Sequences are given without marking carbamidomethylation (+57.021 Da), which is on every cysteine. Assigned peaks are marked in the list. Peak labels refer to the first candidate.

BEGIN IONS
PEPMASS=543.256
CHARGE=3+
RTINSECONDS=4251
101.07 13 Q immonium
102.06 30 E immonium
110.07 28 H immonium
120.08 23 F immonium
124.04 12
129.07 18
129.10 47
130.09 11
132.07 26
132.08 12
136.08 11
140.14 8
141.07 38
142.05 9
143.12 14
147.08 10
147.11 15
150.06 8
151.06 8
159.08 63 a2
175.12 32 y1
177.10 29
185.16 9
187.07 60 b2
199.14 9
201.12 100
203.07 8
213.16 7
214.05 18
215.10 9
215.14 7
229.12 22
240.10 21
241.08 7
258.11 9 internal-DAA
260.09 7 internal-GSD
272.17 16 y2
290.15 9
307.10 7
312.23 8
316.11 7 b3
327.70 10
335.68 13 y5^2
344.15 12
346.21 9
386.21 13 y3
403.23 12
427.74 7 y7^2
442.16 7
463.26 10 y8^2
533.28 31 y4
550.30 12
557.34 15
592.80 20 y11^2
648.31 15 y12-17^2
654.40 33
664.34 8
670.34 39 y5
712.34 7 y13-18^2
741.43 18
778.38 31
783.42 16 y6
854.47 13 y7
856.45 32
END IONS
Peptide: GEEQGSDAALHFNPR
Estimated probability: 99%
PTMs: none | Chemical formula: C68H102N22O25 | Calculated mass: 1626.7386 Da | Bond coverage: 11 of 14 | Source protein: Galectin-7 (LGALS7, P47929) | Location: 40-54 | Precursor neutral mass: 1626.746 Da | Stretches of unproven order: G1-E2, G5-D7

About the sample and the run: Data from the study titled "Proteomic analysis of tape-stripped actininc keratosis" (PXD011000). The sample comes from Homo sapiens. The sample: material: skin stratum corneum (tape strip); clinical group: actinic keratosis lesion. Protease for the digest: trypsin. Mass spectrometer: Q Exactive. Fragmentation method: HCD.